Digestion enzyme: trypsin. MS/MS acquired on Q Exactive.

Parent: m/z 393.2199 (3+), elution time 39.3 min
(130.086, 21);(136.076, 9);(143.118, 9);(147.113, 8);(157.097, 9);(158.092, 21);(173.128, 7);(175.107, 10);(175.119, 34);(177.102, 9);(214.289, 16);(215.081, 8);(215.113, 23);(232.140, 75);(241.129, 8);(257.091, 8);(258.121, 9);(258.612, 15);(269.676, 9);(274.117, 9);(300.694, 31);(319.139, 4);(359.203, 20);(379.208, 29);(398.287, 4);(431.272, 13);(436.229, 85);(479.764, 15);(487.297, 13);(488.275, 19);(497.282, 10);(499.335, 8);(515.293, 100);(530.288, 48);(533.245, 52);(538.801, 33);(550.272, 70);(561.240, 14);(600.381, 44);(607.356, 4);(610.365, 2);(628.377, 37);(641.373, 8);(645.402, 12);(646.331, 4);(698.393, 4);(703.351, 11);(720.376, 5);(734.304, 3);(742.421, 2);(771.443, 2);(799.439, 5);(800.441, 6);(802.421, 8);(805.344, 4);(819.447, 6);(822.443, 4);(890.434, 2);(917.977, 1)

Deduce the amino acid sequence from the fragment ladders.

Given a precursor m/z of 393.2199 and a charge of 3+, the neutral mass equals 1176.638 Da.

From a start of water plus a proton (19.018), the y ions read from the C-terminal end:
y1 175.119: +156.101 = R
y2 232.140: +57.021 = G
y3 379.208: +147.068 = F
y4 436.229: +57.021 = G
y5 550.272: +114.043 = N
y7 720.376: +170.104 = a gap consistent with A + V, or G + L/I
y8 819.447: +99.071 = V
Gap between the last y ion and the whole peptide (MH+): 358.20 = an unresolved gap

Stepping through the b ions from the N-terminus, beginning from a proton (1.007):
b(n) 359.203: +358.196 = an unresolved gap
b(n) 515.293: +156.090 = a gap consistent with R, or G + V
b(n) 628.377: +113.084 = L/I
b(n) 742.421: +114.044 = N
b(n) 799.439: +57.018 = G
From the end of the b ladder to the whole peptide (MH+, less water): 360.20 = an unresolved gap

The complement of y 720.376 lies 57.02 from b 515.293: G

Partial sequence: <gap 358.196>VGLNGFGR. I and L are not distinguished.

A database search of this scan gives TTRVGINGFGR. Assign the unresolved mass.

358.196: TTR, 358.196 by calculation
Its calculated mass is 1176.636 Da, and the precursor gives 1176.638.

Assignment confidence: almost certain
Ions assigned: 157.097 internal VG, 158.092 y(1)-NH3, 175.107 a(2), 175.119 y(1), 215.113 y(2)-NH3, 232.140 y(2), 319.139 internal NGF, 359.203 b(3), 379.208 y(3), 436.229 y(4), 479.764 y(9)-NH3²⁺, 487.297 a(5), 488.275 y(9)²⁺, 497.282 b(5)-H2O, 515.293 b(5), 530.288 y(10)-NH3²⁺, 533.245 y(5)-NH3, 538.801 y(10)²⁺, 550.272 y(5), 600.381 a(6), 610.365 b(6)-H2O, 628.377 b(6), 646.331 y(6)-NH3, 703.351 y(7)-NH3, 720.376 y(7), 742.421 b(7), 771.443 a(8), 799.439 b(8), 802.421 y(8)-NH3, 819.447 y(8)